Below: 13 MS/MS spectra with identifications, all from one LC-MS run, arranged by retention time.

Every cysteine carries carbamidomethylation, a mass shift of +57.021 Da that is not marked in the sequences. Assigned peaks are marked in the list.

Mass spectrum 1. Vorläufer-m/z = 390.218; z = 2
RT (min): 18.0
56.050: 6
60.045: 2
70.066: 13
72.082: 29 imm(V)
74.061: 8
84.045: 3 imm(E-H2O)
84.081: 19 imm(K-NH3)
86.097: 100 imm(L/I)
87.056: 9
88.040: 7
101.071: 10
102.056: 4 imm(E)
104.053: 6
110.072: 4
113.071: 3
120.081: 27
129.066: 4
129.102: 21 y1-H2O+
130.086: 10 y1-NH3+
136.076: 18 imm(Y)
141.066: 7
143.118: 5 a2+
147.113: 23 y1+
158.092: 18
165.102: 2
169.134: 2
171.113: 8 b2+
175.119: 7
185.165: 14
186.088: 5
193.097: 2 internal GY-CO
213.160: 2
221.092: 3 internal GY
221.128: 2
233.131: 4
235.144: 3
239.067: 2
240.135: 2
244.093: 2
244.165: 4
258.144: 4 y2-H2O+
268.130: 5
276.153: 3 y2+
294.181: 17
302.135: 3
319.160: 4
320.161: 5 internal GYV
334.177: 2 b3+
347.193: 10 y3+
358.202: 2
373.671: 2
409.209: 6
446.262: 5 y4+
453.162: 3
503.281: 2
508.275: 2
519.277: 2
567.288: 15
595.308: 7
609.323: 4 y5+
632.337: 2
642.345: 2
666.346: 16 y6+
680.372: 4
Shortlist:
- LGYVAEK [secure]
From protein: Adventurous gliding motility protein AgmK (agmK, Q1D2V1) | Measured neutral mass: 778.421 Da | Residues whose order the peaks leave open: none

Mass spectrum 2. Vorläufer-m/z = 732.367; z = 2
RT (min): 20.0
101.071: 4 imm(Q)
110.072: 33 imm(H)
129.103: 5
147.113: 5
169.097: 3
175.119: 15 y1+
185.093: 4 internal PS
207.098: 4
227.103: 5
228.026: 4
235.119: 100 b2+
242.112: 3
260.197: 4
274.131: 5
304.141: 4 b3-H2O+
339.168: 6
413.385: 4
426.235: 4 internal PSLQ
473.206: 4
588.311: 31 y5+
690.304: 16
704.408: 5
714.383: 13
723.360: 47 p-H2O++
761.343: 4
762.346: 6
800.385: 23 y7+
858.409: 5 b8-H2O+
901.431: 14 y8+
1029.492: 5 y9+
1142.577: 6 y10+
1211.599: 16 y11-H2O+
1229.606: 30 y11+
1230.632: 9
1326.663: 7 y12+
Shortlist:
- HPSLQTPDSPTQR [secure]
From protein: DNA ligase (ligA, Q1D0P7) | Measured neutral mass: 1462.719 Da | Residues whose order the peaks leave open: P7-D8, S9-Q12

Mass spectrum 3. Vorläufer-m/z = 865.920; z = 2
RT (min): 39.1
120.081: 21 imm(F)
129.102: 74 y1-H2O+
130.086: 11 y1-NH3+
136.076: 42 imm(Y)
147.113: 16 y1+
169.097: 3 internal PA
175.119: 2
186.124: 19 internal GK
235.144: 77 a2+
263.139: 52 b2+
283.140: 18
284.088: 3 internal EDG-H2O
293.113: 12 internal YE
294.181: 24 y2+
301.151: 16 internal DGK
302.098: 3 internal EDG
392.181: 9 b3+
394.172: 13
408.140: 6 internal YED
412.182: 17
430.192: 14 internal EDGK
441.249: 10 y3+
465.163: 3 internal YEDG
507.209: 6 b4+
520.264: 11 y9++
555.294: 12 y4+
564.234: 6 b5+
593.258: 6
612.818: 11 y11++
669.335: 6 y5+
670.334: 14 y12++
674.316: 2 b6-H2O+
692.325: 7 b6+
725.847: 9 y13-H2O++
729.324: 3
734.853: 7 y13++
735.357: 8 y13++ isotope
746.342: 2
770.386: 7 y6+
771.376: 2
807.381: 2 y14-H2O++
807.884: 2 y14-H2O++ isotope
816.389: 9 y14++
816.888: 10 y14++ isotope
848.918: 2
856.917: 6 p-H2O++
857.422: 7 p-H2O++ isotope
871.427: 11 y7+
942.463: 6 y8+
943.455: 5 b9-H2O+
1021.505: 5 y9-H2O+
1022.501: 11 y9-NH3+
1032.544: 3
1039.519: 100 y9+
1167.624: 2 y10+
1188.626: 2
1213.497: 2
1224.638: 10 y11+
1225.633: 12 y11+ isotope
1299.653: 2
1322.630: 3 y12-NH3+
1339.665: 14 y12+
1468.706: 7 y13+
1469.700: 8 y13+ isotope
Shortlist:
- VYEDGKPATTNNFFK [secure]
From protein: Dipeptidyl-peptidase (MXAN_3774, Q1D5W7) | Measured neutral mass: 1729.825 Da | Residues whose order the peaks leave open: none

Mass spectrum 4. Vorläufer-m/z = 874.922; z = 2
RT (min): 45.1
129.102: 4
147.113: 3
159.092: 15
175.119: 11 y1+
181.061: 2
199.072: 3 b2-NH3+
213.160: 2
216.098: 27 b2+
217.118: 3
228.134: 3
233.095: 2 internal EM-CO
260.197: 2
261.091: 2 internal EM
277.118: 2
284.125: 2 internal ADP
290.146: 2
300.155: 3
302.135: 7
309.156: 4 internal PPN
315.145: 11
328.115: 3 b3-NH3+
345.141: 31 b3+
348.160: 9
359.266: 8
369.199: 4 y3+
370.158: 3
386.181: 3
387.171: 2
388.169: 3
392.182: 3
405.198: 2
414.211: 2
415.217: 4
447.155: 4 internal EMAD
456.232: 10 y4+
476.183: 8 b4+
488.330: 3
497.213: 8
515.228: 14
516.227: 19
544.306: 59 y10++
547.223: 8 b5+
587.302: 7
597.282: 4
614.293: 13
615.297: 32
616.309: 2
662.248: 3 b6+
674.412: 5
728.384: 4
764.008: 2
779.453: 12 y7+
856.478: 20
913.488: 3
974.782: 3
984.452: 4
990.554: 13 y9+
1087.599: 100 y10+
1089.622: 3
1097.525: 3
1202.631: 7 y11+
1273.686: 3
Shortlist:
- SQEMADPPNPLLSGHR [secure]
From protein: Lipid A deacylase LpxR family protein (MXAN_3807, Q1D5T4) | Measured neutral mass: 1747.829 Da | Residues whose order the peaks leave open: S1-Q2, P8-N9, P10-L12, G14-H15

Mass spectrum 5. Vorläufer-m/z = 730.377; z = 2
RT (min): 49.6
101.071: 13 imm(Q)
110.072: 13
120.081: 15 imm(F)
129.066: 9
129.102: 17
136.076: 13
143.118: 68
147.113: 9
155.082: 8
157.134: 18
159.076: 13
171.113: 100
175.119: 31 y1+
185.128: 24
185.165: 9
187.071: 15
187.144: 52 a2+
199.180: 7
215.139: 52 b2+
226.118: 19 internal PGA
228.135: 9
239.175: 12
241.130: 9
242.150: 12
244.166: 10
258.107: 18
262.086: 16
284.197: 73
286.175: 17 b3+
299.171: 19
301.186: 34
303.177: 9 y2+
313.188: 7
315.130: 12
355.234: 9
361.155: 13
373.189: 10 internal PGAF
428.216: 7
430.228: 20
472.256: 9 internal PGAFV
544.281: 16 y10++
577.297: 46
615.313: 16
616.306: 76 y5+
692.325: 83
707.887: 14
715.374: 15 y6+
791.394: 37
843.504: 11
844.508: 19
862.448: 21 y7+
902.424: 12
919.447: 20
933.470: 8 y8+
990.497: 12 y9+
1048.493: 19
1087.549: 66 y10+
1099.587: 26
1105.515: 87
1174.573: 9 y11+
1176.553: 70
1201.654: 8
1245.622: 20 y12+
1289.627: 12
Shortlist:
- TLASPGAFVPSEQR [probable]
From protein: Iron ABC transporter, ATP-binding protein (MXAN_0772, Q1DE85) | Measured neutral mass: 1458.739 Da | Residues whose order the peaks leave open: T1-L2, P10-E12

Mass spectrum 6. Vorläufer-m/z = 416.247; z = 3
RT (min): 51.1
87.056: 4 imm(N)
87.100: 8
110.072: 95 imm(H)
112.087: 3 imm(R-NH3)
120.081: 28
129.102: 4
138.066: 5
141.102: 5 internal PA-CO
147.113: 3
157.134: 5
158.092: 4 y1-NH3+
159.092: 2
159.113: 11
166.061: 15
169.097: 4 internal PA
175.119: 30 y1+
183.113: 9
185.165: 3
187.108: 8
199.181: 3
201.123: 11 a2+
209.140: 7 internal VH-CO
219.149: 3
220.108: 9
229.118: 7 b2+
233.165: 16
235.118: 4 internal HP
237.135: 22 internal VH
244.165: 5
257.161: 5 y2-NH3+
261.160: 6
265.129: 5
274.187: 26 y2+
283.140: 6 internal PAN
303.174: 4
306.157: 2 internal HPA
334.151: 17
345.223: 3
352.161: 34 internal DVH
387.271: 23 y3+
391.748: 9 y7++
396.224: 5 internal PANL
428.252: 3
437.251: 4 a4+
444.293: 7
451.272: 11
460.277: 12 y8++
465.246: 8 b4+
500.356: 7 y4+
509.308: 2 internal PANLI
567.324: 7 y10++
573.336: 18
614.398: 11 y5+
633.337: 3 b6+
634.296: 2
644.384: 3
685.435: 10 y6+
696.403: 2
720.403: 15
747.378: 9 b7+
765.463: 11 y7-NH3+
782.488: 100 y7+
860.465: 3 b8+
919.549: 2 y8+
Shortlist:
- LDVHPANLIVR [secure]
From protein: Response regulator (MXAN_6627, Q1CXX8) | Measured neutral mass: 1245.719 Da | Residues whose order the peaks leave open: none

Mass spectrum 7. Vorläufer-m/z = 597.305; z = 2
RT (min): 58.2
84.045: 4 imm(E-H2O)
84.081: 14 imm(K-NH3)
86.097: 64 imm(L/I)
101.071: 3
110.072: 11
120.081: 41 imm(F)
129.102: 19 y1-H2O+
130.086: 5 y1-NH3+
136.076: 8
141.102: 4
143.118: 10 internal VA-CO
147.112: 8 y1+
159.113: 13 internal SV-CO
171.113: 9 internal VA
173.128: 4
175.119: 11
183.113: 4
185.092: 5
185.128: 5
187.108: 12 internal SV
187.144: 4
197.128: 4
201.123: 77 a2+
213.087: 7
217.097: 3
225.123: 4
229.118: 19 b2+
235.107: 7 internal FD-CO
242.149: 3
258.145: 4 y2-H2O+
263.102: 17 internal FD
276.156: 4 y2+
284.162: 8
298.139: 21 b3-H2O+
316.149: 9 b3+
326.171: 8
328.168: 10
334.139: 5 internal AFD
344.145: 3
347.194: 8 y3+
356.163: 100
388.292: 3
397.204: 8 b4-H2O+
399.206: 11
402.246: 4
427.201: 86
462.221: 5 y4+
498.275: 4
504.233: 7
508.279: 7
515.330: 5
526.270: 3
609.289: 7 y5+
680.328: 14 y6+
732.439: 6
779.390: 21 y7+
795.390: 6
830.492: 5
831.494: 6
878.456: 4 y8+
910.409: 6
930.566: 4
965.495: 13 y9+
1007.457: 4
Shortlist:
- DISVVAFDAEK [secure]
From protein: Uncharacterized protein (MXAN_0910, Q1DDV2) | Measured neutral mass: 1192.595 Da | Residues whose order the peaks leave open: D1-I2

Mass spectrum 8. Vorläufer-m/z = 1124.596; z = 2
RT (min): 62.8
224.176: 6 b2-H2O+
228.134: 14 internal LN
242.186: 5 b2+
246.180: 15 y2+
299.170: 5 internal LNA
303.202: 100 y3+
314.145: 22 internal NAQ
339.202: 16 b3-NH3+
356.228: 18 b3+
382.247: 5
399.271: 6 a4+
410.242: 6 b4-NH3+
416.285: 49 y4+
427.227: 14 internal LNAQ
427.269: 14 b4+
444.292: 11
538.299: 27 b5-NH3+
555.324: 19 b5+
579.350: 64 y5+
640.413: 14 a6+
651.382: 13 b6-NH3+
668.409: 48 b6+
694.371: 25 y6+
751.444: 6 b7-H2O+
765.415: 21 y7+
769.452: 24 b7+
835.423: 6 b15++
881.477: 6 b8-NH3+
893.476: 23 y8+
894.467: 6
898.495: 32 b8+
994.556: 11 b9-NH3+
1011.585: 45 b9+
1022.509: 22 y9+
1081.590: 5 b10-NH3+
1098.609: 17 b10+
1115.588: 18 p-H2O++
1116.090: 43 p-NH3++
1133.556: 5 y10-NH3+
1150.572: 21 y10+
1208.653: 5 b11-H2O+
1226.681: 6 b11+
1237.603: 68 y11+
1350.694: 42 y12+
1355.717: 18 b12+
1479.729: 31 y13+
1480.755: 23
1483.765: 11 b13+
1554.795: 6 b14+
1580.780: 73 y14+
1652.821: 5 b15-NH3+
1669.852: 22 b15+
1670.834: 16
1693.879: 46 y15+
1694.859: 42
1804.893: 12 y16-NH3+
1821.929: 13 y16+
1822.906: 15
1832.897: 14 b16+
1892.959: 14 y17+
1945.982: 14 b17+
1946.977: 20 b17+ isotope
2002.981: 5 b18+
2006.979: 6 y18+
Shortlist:
- KLNAQLTELSQEQADYIGVK [secure]
From protein: Adenosylhomocysteinase (ahcY, Q1CY84) | Measured neutral mass: 2247.177 Da | Residues whose order the peaks leave open: K1-L2, V19-K20

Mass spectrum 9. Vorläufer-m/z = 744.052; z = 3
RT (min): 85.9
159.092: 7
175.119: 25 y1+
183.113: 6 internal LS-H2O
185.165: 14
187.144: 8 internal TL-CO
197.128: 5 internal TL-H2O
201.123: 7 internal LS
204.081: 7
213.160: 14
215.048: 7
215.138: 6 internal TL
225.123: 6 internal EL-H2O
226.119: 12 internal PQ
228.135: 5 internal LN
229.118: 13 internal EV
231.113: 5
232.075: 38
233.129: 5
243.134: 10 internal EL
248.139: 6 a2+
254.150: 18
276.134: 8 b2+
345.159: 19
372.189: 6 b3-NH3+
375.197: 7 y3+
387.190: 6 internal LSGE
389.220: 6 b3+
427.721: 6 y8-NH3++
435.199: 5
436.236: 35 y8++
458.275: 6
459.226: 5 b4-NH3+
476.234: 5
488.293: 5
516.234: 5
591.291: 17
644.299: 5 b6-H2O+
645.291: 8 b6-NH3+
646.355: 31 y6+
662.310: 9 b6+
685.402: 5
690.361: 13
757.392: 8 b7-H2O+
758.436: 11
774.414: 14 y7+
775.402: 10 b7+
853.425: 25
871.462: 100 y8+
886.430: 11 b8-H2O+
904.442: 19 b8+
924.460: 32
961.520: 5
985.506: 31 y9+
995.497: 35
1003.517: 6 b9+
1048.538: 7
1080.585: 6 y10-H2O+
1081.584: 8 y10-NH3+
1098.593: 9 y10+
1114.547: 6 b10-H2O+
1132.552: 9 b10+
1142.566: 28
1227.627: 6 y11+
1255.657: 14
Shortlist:
- QFLSGELEVELNPQGTLAER [secure]
From protein: 3-oxoacid CoA-transferase family, subunit A (MXAN_3790, Q1D5V1) | Measured neutral mass: 2229.134 Da | Residues whose order the peaks leave open: Q1-F2, S4-E6, G15-L17, A18-E19

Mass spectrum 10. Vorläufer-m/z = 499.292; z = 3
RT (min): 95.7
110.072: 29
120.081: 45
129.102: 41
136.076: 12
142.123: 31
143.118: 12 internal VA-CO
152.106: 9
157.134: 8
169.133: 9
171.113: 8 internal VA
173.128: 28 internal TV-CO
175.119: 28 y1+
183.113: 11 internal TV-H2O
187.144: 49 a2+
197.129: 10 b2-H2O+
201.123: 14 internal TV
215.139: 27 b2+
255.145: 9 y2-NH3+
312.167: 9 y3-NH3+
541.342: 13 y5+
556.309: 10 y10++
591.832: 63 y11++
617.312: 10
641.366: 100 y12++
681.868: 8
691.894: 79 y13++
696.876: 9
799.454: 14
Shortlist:
- LTVADALRDVLGPR [probable]
From protein: GDP-4-dehydro-6-deoxy-D-mannose reductase (rmd, Q1D1J5) | Measured neutral mass: 1494.854 Da | Residues whose order the peaks leave open: D5-D9, V10-P13

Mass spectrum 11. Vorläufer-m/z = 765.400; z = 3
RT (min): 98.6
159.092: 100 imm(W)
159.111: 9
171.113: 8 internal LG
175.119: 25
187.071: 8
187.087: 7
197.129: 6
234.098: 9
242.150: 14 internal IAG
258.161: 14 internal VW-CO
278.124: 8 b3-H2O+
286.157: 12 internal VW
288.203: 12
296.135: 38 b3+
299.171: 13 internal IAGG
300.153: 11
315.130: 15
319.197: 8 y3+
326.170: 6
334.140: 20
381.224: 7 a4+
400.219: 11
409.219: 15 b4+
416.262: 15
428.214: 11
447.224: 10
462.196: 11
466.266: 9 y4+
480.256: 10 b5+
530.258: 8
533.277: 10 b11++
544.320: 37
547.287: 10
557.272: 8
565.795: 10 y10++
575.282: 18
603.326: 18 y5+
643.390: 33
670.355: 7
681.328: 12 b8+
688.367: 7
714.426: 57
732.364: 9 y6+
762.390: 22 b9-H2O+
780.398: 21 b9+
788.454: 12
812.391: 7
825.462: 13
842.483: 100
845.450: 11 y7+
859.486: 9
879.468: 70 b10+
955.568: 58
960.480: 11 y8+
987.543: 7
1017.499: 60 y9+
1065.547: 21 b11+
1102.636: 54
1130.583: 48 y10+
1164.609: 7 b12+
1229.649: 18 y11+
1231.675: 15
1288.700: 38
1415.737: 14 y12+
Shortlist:
- GTHIAGGSVVWVLGDLEHFTAK [secure]
From protein: Beta-ketoacyl synthase family protein (MXAN_5868, Q1D018) | Measured neutral mass: 2293.178 Da | Residues whose order the peaks leave open: G1-H3, G6-S8, T20-K22

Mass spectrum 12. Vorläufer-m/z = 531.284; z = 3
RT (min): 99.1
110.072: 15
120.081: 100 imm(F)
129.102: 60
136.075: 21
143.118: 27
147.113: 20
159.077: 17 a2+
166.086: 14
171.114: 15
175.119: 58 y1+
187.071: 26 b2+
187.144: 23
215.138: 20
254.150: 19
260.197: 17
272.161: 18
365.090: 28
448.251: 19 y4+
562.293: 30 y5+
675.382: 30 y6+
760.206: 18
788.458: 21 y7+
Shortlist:
- GEEEVFLLLNSVSR [probable]
From protein: Holliday junction branch migration complex subunit RuvA (ruvA, Q1D2J5) | Measured neutral mass: 1590.830 Da | Residues whose order the peaks leave open: G1-E2, E3-L7, S11-S13

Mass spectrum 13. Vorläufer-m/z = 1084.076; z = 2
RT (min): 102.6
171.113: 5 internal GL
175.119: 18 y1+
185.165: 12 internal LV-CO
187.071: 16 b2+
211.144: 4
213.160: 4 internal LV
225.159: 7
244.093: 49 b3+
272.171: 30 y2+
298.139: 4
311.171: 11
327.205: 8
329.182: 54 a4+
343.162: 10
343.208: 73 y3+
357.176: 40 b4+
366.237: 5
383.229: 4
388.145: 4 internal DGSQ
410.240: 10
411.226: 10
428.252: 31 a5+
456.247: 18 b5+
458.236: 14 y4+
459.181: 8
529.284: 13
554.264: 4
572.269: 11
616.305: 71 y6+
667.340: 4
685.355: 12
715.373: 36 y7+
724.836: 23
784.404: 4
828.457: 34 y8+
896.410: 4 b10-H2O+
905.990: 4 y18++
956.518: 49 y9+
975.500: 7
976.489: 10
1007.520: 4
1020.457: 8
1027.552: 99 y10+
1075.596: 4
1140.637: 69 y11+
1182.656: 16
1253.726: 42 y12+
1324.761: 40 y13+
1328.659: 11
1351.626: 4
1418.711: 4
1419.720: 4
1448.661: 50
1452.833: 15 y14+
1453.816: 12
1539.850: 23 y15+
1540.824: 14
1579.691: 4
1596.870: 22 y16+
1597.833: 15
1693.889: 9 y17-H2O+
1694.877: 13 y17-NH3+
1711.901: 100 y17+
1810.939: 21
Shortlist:
- GEGLVDGSQALLAQLVSADAPR [secure]
From protein: PEGA domain-containing protein (MXAN_5743, Q1D0E3) | Measured neutral mass: 2166.137 Da | Residues whose order the peaks leave open: G1-E2, S17-A18

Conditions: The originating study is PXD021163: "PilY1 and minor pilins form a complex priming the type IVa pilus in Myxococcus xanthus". Sample species: Myxococcus xanthus DK 1622. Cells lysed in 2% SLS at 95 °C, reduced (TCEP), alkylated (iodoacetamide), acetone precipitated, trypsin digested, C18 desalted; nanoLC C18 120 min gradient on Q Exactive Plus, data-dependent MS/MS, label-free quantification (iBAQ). Sample conditions: strain: DK1622 derivative. Enzyme used for proteolysis: trypsin.